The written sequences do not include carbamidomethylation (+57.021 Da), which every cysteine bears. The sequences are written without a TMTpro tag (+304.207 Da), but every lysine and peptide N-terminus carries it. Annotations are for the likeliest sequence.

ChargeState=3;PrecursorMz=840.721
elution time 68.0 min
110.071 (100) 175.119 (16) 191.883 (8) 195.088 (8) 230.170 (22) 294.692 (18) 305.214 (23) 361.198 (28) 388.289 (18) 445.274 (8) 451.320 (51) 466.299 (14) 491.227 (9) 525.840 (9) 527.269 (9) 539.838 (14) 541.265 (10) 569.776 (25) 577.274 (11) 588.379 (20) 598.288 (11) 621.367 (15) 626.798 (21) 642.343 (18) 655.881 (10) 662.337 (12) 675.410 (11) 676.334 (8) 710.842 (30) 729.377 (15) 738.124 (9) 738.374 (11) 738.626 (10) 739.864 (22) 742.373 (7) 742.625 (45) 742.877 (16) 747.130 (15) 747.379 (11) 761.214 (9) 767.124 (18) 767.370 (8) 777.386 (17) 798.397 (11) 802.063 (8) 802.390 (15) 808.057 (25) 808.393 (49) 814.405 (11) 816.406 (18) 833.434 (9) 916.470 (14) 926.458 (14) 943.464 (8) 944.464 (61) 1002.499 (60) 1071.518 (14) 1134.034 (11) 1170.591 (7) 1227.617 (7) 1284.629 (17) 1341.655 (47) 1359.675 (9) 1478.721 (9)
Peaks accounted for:
m/z 110.071: imm(H)
m/z 175.119: y1
m/z 195.088: HG internal
m/z 305.214: whole tag
m/z 361.198: y2
m/z 541.265: b7^2
m/z 569.776: b8^2
m/z 577.274: y4
m/z 598.288: b9^2
m/z 626.798: b10^2
m/z 642.343: b3
m/z 676.334: b11^2
m/z 710.842: b12-H3PO4^2
m/z 729.377: b4
m/z 739.864: y14-H3PO4^2
m/z 777.386: y6
m/z 798.397: b5-H2O
m/z 808.057: p-H3PO4^3
m/z 808.393: p-H3PO4^3 13C
m/z 816.406: b5
m/z 916.470: a6
m/z 926.458: b6-H2O
m/z 944.464: b6
m/z 1002.499: y8
m/z 1071.518: y9-H3PO4
m/z 1170.591: y10-H3PO4
m/z 1227.617: y11-H3PO4
m/z 1284.629: y12-H3PO4
m/z 1341.655: y13-H3PO4
m/z 1478.721: y14-H3PO4
Candidate peptides:
1) SSYSSQHGGGVS[Phospho]PQSLSEWR, probability 99%
Modified residues: phosphorylation on S12 | Molecular formula: C98[13C]7H160N29[15N]2O39P | Share of listed intensity explained: 60% | Backbone bonds with an ion: 14 of 19 | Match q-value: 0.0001

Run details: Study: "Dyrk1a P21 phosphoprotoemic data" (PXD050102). Sample: Mus musculus. Conditions of this sample: material: whole brain; time: postnatal day 21; extract: phosphopeptide immunoaffinity enrichment. Proteolytic enzyme: trypsin. The fragmentation method was HCD, and the measurements were made on Orbitrap Fusion.